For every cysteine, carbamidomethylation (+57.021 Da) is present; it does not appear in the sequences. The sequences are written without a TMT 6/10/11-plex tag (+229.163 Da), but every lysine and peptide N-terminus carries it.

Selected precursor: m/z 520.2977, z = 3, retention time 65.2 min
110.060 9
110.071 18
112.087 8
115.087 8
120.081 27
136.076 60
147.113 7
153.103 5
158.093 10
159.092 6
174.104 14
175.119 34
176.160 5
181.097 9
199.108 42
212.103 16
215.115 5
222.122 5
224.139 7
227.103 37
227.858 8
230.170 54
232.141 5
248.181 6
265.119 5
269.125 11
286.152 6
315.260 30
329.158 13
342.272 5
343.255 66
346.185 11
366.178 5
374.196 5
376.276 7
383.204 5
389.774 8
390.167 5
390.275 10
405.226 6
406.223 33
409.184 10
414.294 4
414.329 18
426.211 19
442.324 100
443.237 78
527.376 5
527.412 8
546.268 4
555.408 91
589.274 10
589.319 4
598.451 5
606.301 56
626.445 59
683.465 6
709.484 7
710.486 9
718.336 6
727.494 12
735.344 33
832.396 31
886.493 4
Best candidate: IVLATPEYPNGR (confident)
Molecular formula: C68[13C]4H116N17[15N]O20
Monoisotopic mass: 1557.8718 Da
Explained intensity: 78%
Protein match: Acetyl-CoA carboxylase, isoform A (Acc, A1Z784)
Identified fragments:
110.060 9 none
110.071 18 none
112.087 8 R-17 immonium
115.087 8 none
120.081 27 none
136.076 60 Y immonium
147.113 7 none
153.103 5 none
158.093 10 y1-17
159.092 6 none
174.104 14 none
175.119 34 y1
176.160 5 none
181.097 9 TP-18 internal
199.108 42 TP internal
212.103 16 PN internal
215.115 5 y2-17
222.122 5 y4^2+
224.139 7 none
227.103 37 PE internal
227.858 8 none
230.170 54 cleaved tag
232.141 5 y2
248.181 6 none
265.119 5 none
269.125 11 PNG internal
286.152 6 none
315.260 30 a1
329.158 13 y3-17
342.272 5 none
343.255 66 b1
346.185 11 y3
366.178 5 none
374.196 5 none
376.276 7 none
383.204 5 none
389.774 8 none
390.167 5 PEY internal
390.275 10 none
405.226 6 none
406.223 33 none
409.184 10 none
414.294 4 none
414.329 18 a2
426.211 19 y4-17
442.324 100 b2
443.237 78 y4
527.376 5 none
527.412 8 a3
546.268 4 none
555.408 91 b3
589.274 10 y5-17
589.319 4 none
598.451 5 a4
606.301 56 y5
626.445 59 b4
683.465 6 none
709.484 7 b5-18
710.486 9 none
718.336 6 none
727.494 12 b5
735.344 33 y6
832.396 31 y7
886.493 4 none

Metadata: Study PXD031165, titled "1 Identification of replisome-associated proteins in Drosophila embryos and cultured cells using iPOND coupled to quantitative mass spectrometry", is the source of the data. The sample was obtained from Drosophila melanogaster. Sample conditions: extract: iPOND streptavidin pull-down of EdU-labelled nascent chromatin; multiplexed conditions: EdU pulse and thymidine chase replicates. Proteins were digested with trypsin. The experiment used HCD for fragmentation.